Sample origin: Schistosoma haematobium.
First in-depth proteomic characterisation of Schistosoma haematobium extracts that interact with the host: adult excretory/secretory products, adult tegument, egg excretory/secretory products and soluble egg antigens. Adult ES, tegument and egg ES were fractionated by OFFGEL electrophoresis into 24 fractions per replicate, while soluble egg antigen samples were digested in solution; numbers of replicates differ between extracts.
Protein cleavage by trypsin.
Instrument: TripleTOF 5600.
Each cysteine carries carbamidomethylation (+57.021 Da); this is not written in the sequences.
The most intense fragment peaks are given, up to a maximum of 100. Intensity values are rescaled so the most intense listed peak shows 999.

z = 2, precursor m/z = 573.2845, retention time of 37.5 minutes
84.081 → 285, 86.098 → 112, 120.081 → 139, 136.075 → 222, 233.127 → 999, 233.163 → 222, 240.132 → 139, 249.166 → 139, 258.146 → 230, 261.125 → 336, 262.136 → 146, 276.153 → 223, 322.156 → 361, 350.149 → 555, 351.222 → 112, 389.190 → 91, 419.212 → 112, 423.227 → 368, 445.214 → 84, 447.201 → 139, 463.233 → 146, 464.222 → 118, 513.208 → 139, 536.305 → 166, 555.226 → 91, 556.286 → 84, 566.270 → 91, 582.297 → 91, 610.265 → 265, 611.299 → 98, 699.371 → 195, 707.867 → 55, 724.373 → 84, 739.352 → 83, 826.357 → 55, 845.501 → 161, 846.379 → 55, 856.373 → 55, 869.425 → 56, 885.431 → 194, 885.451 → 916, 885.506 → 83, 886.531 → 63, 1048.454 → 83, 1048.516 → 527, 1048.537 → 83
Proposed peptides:
1. PYWYLFEK | almost certain, 99%
Modified residues: none
Explained intensity: 71%
Bond coverage: 6 of 7
Order not shown by the fragments: E7-K8
Peak assignments:
84.081	imm K-NH3
86.098	imm L/I
120.081	imm F
136.075	imm Y
233.127	a2
258.146	y2-H2O
261.125	b2
276.153	y2
322.156	YW-CO internal
350.149	YW internal
419.212	a3
423.227	y3
447.201	b3
463.233	WYL internal
513.208	YWY internal
536.305	y4
610.265	b4
699.371	y5
885.451	y6
1048.516	y7